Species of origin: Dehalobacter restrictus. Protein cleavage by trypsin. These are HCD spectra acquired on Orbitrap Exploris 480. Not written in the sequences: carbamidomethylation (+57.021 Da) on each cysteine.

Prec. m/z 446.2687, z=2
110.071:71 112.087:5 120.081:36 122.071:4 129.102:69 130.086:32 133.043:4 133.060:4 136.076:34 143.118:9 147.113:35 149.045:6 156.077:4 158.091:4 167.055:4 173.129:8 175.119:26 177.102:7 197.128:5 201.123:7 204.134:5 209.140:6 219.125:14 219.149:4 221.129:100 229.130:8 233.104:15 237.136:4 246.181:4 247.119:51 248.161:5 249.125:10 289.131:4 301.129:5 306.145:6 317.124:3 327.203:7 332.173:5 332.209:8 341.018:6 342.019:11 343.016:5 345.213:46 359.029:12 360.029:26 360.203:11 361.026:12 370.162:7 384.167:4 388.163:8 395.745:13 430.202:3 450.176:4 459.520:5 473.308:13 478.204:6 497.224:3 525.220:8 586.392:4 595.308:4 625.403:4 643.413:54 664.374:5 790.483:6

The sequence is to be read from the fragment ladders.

Given a precursor m/z of 446.2687 and a charge of 2+, the neutral mass equals 890.523 Da.

Series: y; read from: C-terminus; start: water plus a proton (19.018):
y1 147.113: +128.095 = K
y2 248.161: +101.048 = T
y3 345.213: +97.052 = P
y4 473.308: +128.095 = K
y5 586.392: +113.084 = L/I
y6 643.413: +57.021 = G
y7 790.483: +147.070 = F
From the end of the y ladder to the whole peptide (MH+): 101.05 = T

Stepping through the b ions from the N-terminus, beginning from a proton (1.007):
b2 249.125: +248.118 = a gap that may be F + T (this step gives no order)
b3 306.145: +57.020 = G

Peptide match TFGIKPTK; calc. mass 890.523 Da. Caveat: nothing in these steps tells L from I.

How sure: very strong
Explained peaks: 120.08 = Imm-F | 129.10 = y_1-H2O | 130.09 = y_1-NH3 | 147.11 = y_1 | 221.13 = a_2 | 248.16 = y_2 | 249.13 = b_2 | 306.15 = b_3 | 327.20 = y_3-H2O | 345.21 = y_3 | 395.75 = y_7++ | 473.31 = y_4 | 586.39 = y_5 | 625.40 = y_6-H2O | 643.41 = y_6 | 790.48 = y_7